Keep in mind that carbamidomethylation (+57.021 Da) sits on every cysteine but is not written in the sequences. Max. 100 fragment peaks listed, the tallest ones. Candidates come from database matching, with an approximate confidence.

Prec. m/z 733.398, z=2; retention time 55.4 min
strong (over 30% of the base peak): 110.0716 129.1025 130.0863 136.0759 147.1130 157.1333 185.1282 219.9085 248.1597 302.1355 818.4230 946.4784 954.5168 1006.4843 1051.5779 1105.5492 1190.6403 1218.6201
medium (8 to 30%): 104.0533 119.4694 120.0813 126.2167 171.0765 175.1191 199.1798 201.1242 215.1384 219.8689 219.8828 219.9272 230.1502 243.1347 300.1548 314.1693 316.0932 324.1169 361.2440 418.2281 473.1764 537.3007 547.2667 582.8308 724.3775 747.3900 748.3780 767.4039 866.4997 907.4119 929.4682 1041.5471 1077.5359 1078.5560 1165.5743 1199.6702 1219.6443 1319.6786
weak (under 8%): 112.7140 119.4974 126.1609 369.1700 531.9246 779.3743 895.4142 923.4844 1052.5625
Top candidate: VSDLGQVGEVVITK, carrying a sodium ion in place of a proton (+21.982 Da) at an undetermined site, 0.90
Organism: Drosophila melanogaster; Precursor neutral mass: 1464.781 Da
Fragment assignments: 147.1130 = y1 | 248.1597 = y2 | 361.2440 = y3 | 866.4997 = y8 | 1051.5779 = y10 | 582.8308 = y11++ | 302.1355 = b3 | 907.4119 = b9 | 1006.4843 = b10 | 1105.5492 = b11 | 1218.6201 = b12 | 1319.6786 = b13 | 129.1025 = y1-H2O | 130.0863 = y1-NH3 | 230.1502 = y2-H2O | 1190.6403 = a12

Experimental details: The sample comes from Drosophila melanogaster. Recorded for this sample: material: flight muscle. Cleaved with trypsin. Data were collected with HCD fragmentation on Q Exactive HF.